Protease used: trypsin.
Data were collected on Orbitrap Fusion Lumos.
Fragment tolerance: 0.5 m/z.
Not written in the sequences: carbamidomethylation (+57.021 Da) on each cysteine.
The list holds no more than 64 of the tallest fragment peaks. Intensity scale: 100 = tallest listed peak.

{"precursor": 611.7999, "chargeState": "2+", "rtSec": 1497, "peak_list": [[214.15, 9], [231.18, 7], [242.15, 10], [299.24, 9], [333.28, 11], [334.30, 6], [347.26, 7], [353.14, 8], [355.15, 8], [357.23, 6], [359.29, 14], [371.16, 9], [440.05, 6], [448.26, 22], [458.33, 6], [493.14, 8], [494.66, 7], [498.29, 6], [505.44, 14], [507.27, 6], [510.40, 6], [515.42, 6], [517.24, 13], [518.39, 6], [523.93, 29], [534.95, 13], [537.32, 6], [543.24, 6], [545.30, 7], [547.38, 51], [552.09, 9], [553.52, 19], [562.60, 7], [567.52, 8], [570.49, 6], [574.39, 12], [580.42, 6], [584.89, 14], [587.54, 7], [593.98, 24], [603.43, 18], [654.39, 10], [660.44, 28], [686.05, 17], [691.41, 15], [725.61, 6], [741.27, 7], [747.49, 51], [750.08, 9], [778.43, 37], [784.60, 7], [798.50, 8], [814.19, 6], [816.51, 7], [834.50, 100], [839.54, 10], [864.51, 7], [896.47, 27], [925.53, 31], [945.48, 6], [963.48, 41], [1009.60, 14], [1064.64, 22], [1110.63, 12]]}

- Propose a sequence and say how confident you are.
  GTTESSIVDSAR (99%)

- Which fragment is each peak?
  {"y8": 834.50, "y5": 547.38, "y7": 747.49, "y9": 963.48, "y6": 660.44, "y10": 1064.64, "y4": 448.26, "y11-18^2": 574.39, "y3": 333.28, "b3-18": 242.15, "b4-18": 371.16, "b6-18": 545.30, "y8-18": 816.51, "y9-18": 945.48, "b5-18": 458.33}

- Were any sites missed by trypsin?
  No.

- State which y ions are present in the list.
  y3, y4, y5, y6, y7, y8, y9 and y10.